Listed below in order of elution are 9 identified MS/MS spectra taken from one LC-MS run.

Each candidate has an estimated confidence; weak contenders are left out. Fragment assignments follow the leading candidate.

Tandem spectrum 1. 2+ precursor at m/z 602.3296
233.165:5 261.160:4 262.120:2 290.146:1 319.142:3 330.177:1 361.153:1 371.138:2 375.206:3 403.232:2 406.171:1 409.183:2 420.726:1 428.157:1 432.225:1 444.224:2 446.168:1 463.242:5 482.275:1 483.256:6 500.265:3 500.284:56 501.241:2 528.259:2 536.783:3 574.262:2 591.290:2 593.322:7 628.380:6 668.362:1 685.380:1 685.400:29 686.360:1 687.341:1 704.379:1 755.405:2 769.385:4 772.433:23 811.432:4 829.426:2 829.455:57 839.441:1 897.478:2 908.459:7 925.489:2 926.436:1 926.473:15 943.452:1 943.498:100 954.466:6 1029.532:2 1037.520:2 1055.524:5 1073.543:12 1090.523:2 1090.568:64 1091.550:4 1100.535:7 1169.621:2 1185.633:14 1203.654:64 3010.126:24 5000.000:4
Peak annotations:
290.146 y2 +DR
403.232 y3 +I
500.284 y4 +P
628.380 y5 +K
685.400 y6 +G
772.433 y7 +S
829.455 y8 +G
943.498 y9 +N
1090.568 y10 +F
261.160 b2 +IF
375.206 b3 +N
432.225 b4 +G
704.379 b7 +SGK
1029.532 b10 +PID
482.275 y4-H2O
483.256 y4-NH3
755.405 y7-NH3
925.489 y9-H2O
926.473 y9-NH3
463.242 y9-H2O 2+
1073.543 y10-NH3
536.783 y10-H2O 2+
686.360 b7-H2O
687.341 b7-NH3
897.478 b9-NH3
233.165 a2
593.322 precursor-H2O 2+
1203.654 precursor
262.120 internal FN
319.142 internal FNG
330.177 internal GSGK
406.171 internal FNGS
ID: IFNGSGKPIDR
Confidence: 99%
Share of listed intensity explained: 81%
Order not fixed by the main ion series: none

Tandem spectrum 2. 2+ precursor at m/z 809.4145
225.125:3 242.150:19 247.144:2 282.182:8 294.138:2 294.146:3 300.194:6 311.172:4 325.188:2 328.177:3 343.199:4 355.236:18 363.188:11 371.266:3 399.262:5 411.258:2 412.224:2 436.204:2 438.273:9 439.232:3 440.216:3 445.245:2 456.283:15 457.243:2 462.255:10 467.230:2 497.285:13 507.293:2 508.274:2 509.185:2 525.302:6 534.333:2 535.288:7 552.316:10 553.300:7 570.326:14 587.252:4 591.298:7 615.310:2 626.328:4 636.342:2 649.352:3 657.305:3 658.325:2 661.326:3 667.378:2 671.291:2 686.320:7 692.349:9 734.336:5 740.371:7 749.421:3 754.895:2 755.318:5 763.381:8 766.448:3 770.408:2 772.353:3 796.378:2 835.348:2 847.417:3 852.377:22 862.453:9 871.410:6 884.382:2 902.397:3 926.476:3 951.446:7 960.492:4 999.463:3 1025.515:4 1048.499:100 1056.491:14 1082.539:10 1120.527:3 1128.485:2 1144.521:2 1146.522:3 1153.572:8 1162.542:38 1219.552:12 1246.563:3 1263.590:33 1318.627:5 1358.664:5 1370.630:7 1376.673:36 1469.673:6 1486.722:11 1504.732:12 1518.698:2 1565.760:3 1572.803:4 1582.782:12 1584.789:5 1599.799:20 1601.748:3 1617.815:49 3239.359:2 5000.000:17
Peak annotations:
363.188 y3 +SEK
462.255 y4 +V
591.298 y5 +E
692.349 y6 +T
852.377 y7 +C[Carbamidomethyl]
951.446 y8 +V
1048.499 y9 +P
1162.542 y10 +N
1263.590 y11 +T
1376.673 y12 +L
1504.732 y13 +Q
242.150 b2 +IQ
355.236 b3 +L
456.283 b4 +T
570.326 b5 +N
667.378 b6 +P
766.448 b7 +V
926.476 b8 +C[Carbamidomethyl]
835.348 y7-NH3
1246.563 y11-NH3
1358.664 y12-H2O
1486.722 y13-H2O
225.125 b2-NH3
438.273 b4-H2O
552.316 b5-H2O
553.300 b5-NH3
749.421 b7-NH3
1617.815 precursor
311.172 internal NPV
325.188 internal QLT-H2O
343.199 internal QLT
457.243 internal QLTN
587.252 internal PVC[Carbamidomethyl]TE
686.320 internal PVC[Carbamidomethyl]TEV
ID: IQLTNPVC[Carbamidomethyl]TEVSEK
Confidence: 99%
Share of listed intensity explained: 61%
Order not fixed by the main ion series: S12-K14

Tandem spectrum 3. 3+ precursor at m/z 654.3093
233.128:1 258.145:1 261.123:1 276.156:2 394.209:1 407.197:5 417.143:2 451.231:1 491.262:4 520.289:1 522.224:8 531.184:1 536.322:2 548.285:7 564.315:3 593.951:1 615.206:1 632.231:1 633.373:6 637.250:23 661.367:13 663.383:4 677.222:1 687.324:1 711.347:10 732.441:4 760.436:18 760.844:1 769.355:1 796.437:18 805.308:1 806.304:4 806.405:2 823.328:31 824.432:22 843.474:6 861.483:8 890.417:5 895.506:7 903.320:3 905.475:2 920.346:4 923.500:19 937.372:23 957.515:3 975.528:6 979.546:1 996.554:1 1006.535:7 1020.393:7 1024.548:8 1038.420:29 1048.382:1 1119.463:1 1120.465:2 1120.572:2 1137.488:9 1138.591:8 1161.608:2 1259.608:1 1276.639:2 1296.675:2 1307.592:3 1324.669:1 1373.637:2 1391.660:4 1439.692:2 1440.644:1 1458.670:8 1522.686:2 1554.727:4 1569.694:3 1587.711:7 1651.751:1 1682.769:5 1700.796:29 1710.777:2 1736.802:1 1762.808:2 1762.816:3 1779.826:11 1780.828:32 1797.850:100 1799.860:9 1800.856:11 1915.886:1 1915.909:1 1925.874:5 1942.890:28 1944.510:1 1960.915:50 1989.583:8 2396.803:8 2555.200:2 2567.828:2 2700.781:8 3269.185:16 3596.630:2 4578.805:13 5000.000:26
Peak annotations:
276.156 y2 +EK
407.197 y3 +M
522.224 y4 +D
1458.670 y12
1587.711 y13 +E
1700.796 y14 +I
1797.850 y15 +P
261.123 b2 +YP
1439.692 b12
1554.727 b13 +D
258.145 y2-H2O
1569.694 y13-H2O
1779.826 y15-H2O
1780.828 y15-NH3
890.417 y15-H2O 2+
711.347 b12-H2O 2+
769.355 b13-NH3 2+
233.128 a2
1960.915 precursor
ID: YPIEHGLVTNWEDMEK
Confidence: 90%
Share of listed intensity explained: 35%
Order not fixed by the main ion series: H5-E12, E15-K16

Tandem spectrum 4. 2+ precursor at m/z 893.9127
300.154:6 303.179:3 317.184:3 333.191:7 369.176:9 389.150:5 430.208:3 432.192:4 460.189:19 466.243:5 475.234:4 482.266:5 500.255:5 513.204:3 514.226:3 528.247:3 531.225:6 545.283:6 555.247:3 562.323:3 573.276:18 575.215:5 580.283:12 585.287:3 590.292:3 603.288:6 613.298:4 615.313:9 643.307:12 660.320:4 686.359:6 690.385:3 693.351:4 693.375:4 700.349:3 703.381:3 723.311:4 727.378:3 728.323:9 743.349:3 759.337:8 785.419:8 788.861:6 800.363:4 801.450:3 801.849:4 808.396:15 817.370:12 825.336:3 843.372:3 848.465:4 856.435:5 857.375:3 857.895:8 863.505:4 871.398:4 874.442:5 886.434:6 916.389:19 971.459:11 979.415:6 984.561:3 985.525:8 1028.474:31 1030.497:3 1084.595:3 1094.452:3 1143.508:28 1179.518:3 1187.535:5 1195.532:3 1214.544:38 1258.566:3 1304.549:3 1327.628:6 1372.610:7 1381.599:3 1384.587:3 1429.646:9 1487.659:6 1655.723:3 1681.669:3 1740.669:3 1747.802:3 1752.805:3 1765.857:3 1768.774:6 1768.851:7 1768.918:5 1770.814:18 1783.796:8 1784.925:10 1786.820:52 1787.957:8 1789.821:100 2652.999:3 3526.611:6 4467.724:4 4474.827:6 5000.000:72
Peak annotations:
303.179 y3 +GAR
466.243 y4 +Y
580.283 y5 +N
693.375 y6 +I
808.396 y7 +D
971.459 y8 +Y
1028.474 y9 +G
1143.508 y10 +D
1214.544 y11 +A
1327.628 y12 +L
1487.659 y13 +C[Carbamidomethyl]
801.849 y14 2+ +D
300.154 b3 +ALD
460.189 b4 +C[Carbamidomethyl]
573.276 b5 +L
759.337 b7 +AD
979.415 b9 +GY
1094.452 b10 +D
1304.549 b12-NH3
432.192 a4
1786.820 precursor
389.150 internal LDC[Carbamidomethyl]
ID: ALDC[Carbamidomethyl]LADGYDINYGAR
Confidence: 99%
Share of listed intensity explained: 34%
Order not fixed by the main ion series: A1-L2, G14-R16

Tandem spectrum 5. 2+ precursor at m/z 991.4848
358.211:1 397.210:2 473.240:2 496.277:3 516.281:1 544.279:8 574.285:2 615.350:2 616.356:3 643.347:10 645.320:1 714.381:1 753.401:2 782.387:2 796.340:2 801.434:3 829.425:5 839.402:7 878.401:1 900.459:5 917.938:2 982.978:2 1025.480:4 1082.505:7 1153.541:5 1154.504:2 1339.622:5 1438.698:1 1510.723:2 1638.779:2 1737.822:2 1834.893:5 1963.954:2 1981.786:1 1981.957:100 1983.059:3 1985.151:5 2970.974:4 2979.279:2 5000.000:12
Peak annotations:
358.211 y3 +NPK
574.285 y5 +SE
645.320 y6 +A
782.387 y7 +H
839.402 y8 +G
1025.480 y9 +W
1082.505 y10 +G
1153.541 y11 +A
1339.622 y12 +W
1438.698 y13 +V
1638.779 y15 +EA
1737.822 y16 +V
1834.893 y17 +P
917.938 y17 2+
473.240 b4
544.279 b5 +A
643.347 b6 +V
829.425 b7 +W
900.459 b8 +A
516.281 a5
615.350 a6
801.434 a7
982.978 precursor-NH3 2+
1981.957 precursor
397.210 internal PVEA
496.277 internal PVEAV
ID: FPVEAVWAGWGHASENPK
Confidence: 99%
Share of listed intensity explained: 82%
Order not fixed by the main ion series: S14-E15, N16-K18

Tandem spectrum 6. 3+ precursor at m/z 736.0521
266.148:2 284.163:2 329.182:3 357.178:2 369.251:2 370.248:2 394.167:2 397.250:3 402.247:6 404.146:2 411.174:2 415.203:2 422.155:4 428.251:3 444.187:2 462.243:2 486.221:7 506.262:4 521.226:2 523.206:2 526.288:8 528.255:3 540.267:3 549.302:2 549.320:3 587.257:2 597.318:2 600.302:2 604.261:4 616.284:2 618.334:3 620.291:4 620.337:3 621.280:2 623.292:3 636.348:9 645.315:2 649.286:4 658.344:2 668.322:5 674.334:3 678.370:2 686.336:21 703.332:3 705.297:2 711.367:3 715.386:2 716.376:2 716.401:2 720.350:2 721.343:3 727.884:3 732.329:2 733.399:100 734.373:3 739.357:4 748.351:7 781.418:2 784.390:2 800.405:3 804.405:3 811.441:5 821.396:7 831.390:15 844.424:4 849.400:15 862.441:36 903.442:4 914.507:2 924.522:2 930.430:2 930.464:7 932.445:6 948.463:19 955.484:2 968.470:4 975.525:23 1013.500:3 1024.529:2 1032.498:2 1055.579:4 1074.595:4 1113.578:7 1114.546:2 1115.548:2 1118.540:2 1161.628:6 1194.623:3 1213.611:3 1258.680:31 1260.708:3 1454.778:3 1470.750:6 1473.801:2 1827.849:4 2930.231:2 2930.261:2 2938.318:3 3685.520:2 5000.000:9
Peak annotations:
402.247 y4
549.320 y5 +F
636.348 y6 +S
733.399 y7 +P
862.441 y8 +E
975.525 y9 +I
1074.595 y10 +V
1161.628 y11 +S
1258.680 y12 +P
329.182 b3 +TVQ
428.251 b4 +V
686.336 b6 +EE
849.400 b7 +Y
948.463 b8 +V
618.334 y6-H2O
715.386 y7-H2O
716.376 y7-NH3
844.424 y8-H2O
540.267 b5-NH3
668.322 b6-H2O
831.390 b7-H2O
930.464 b8-H2O
1114.546 b10-H2O
1213.611 b11-H2O
658.344 a6
266.148 internal VPS-H2O
284.163 internal VPS
357.178 internal QVE
404.146 internal EEY-H2O
422.155 internal EEY
486.221 internal QVEE
521.226 internal VEEY
526.288 internal PSVIE
ID: TVQVEEYVPSVIEPSFGIGR
Confidence: 99%
Share of listed intensity explained: 64%
Order not fixed by the main ion series: T1-Q3, G17-R20

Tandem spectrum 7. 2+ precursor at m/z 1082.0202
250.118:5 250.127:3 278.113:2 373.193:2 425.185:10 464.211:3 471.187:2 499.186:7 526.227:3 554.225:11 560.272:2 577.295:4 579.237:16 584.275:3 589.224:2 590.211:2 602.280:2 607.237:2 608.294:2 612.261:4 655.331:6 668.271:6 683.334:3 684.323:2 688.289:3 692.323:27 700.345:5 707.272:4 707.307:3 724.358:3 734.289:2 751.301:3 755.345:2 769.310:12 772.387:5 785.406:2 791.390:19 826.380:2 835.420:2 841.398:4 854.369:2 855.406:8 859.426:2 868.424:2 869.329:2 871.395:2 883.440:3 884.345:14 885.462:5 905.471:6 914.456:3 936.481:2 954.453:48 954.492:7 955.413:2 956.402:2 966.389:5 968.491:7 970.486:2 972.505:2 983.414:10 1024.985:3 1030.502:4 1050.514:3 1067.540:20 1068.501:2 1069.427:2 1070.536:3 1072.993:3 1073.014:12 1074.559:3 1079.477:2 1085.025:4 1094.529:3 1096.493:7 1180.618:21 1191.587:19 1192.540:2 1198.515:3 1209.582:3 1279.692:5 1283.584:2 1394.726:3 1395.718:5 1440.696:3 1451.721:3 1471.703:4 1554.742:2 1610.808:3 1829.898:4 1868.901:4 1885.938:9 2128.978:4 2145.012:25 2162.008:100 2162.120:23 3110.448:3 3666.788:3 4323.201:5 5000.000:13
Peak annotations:
464.211 y4
579.237 y5 +D
692.323 y6 +I
791.390 y7 +V
954.453 y8 +Y
1067.540 y9 +I
1180.618 y10 +L
1279.692 y11 +V
1394.726 y12 +D
1885.938 y16
1024.985 y17 2+ +Y
278.113 b2 +NY
425.185 b3 +F
554.225 b4 +E
668.271 b5 +N
769.310 b6 +T
884.345 b7 +D
983.414 b8 +V
1096.493 b9 +L
1209.582 b10 +I
1471.703 b12 +YV
1050.514 y9-NH3
1868.901 y16-NH3
751.301 b6-H2O
966.389 b8-NH3
1079.477 b9-NH3
1192.540 b10-NH3
250.118 a2
526.227 a4
955.413 a8
1068.501 a9
1073.014 precursor-H2O 2+
1395.718 y12 13C
ID: NYFENTDVLIYVIDSSDR
Confidence: 99%
Share of listed intensity explained: 44%
Order not fixed by the main ion series: S15-R18

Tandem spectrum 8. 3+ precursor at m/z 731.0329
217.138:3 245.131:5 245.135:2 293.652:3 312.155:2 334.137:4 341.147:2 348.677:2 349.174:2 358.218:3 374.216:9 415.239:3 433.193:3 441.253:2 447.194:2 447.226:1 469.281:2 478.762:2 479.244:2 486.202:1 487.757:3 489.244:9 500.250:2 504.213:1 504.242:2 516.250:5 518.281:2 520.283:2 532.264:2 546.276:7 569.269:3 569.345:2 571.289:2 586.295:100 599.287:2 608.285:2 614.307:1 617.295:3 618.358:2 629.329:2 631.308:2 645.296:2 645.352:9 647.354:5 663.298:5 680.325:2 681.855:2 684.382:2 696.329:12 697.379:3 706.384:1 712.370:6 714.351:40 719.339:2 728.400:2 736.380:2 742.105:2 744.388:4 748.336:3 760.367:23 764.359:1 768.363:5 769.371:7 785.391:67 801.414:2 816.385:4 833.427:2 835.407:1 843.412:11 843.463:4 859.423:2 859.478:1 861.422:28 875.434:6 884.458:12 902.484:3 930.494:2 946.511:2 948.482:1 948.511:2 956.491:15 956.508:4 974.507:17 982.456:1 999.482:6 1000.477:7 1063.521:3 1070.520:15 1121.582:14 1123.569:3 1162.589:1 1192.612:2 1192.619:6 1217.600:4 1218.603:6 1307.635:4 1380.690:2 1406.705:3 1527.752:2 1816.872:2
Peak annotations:
374.216 y3 +QAR
489.244 y4 +D
586.295 y5 +P
293.652 y5 2+
714.351 y6 +Q
785.391 y7 +A
884.458 y8 +V
999.482 y9 +D
500.250 y9 2+
1070.520 y10 +A
1217.600 y11 +F
245.131 b2 +ML
358.218 b3 +I
415.239 b4 +G
546.276 b5 +M
645.352 b6 +V
760.367 b7 +D
861.422 b8 +T
974.507 b9 +I
1121.582 b10 +F
1192.612 b11 +A
1307.635 b12 +D
1406.705 b13 +V
569.269 y5-NH3
696.329 y6-H2O
348.677 y6-H2O 2+
768.363 y7-NH3
982.456 y9-NH3
1816.872 y17-NH3
843.412 b8-H2O
956.491 b9-H2O
217.138 a2
518.281 a5
833.427 a8
946.511 a9
341.147 internal QPD
447.194 internal MVDT
447.226 internal IFAD
1218.603 y11 13C
ID: MLIGMVDTIFADVAQPDQAR
Confidence: 99%
Share of listed intensity explained: 74%
Order not fixed by the main ion series: M1-L2, Q18-R20

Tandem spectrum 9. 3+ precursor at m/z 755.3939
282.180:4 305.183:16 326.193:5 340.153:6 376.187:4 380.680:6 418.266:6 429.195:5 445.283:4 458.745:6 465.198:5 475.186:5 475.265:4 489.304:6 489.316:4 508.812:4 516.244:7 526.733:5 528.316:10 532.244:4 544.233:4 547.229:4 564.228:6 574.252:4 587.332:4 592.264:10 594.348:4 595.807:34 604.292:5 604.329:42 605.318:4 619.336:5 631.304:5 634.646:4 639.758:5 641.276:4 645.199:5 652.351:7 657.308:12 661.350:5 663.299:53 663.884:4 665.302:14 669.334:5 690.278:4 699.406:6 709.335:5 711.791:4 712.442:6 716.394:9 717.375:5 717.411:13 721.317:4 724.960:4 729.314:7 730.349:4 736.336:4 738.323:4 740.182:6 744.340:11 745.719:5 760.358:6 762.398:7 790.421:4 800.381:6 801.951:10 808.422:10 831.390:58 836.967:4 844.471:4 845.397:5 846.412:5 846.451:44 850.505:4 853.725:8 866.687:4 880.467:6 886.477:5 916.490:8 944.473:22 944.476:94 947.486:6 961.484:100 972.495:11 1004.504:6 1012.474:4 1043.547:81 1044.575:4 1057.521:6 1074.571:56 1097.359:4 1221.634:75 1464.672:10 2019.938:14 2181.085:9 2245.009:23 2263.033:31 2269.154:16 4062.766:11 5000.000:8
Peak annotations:
305.183 y3 +GTK
418.266 y4 +I
489.304 y5 +A
604.329 y6 +D
717.411 y7 +I
846.451 y8 +E
961.484 y9 +D
1074.571 y10 +I
1221.634 y11 +F
836.967 y16 2+
429.195 b4
592.264 b5 +Y
663.299 b6 +A
760.358 b7 +P
831.390 b8 +A
944.473 b9 +I
1043.547 b10 +V
699.406 y7-H2O
652.351 y12-NH3 2+
574.252 b5-H2O
282.180 internal PAI
376.187 internal FID
528.316 internal PAIVF
ID: VAEEYAPAIVFIDEIDAIGTK
Confidence: 99%
Share of listed intensity explained: 50%
Order not fixed by the main ion series: V1-E4, G19-K21

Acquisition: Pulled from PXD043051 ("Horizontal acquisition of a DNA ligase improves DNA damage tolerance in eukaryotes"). organism=Adineta vaga. The sample: material: whole animal soluble protein extract. Enzymatic digestion was performed using trypsin. Measured on timsTOF Pro.